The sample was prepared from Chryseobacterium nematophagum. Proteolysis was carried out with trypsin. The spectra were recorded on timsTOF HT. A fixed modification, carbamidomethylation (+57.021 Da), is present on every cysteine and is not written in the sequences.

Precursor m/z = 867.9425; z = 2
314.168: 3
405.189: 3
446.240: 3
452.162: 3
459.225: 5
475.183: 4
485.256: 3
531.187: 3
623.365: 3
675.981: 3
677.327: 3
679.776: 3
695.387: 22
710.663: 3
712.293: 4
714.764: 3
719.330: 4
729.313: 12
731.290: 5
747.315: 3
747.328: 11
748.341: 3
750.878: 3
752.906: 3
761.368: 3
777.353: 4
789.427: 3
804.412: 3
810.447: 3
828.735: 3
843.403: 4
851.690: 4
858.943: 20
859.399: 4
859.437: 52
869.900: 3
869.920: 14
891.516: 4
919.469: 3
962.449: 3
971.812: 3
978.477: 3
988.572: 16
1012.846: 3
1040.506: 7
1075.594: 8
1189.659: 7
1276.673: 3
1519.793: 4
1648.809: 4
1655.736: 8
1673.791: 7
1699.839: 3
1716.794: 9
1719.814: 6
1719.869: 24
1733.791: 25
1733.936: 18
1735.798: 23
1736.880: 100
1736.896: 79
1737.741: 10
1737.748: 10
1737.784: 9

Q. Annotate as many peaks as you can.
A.
m/z 459.225: b4
m/z 485.256: y3
m/z 695.387: y5
m/z 719.330: a7
m/z 729.313: b7-H2O
m/z 747.328: b7
m/z 858.943: precursor-H2O^2
m/z 859.437: precursor-NH3^2
m/z 891.516: y7
m/z 988.572: y8
m/z 1040.506: b10
m/z 1075.594: y9
m/z 1189.659: y10
m/z 1276.673: y11
m/z 1519.793: y13

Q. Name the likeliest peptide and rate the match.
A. QSDKSNSPPVPIFYR (high, 99%)

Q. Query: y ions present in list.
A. y3, y5, y7, y8, y9, y10, y11 and y13.